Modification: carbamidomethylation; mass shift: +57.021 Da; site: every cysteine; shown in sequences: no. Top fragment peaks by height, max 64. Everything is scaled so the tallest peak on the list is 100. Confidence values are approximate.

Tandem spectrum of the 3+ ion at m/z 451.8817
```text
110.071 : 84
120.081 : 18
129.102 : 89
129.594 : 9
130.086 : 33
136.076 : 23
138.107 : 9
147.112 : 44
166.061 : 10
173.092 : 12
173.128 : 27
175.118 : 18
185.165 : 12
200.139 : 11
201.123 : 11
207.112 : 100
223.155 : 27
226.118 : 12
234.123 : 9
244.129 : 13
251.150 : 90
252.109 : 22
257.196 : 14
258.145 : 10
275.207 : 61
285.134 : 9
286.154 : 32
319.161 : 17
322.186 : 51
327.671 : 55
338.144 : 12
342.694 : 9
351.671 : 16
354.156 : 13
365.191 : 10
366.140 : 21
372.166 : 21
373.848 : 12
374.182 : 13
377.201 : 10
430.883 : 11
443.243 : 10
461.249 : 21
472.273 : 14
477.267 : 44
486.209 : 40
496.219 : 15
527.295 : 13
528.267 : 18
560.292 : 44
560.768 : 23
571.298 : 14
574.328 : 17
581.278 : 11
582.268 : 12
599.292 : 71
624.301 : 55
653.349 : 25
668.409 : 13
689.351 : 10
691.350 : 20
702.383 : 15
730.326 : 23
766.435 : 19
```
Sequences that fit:
1) SFHNLMM[Oxidation]SDKK: 99%
Mods: oxidation on M7
Mass error: +1.2 ppm
Backbone bonds with an ion: 8 of 10
Protein's organism: Homo sapiens
Precursor neutral mass: 1352.623 Da
Order not fixed by the main ion series: S1-F2, S8-D9
Explained peaks: {"110.071": "Imm-H", "120.081": "Imm-F", "129.102": "y1-18", "129.594": "y2-17^2+", "130.086": "y1-17", "138.107": "y2^2+", "147.112": "y1", "207.112": "a2", "257.196": "y2-18", "275.207": "y2", "354.156": "b3-18", "365.191": "internal HNL", "372.166": "b3", "373.848": "y9^3+", "374.182": "y9^3+ 13C", "477.267": "y4", "486.209": "b4", "571.298": "a5", "581.278": "b5-18", "582.268": "b5-17", "599.292": "b5", "624.301": "y5", "730.326": "b6"}

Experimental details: Organism of origin: Homo sapiens. The proteins had been digested by trypsin. Fragmentation method: HCD.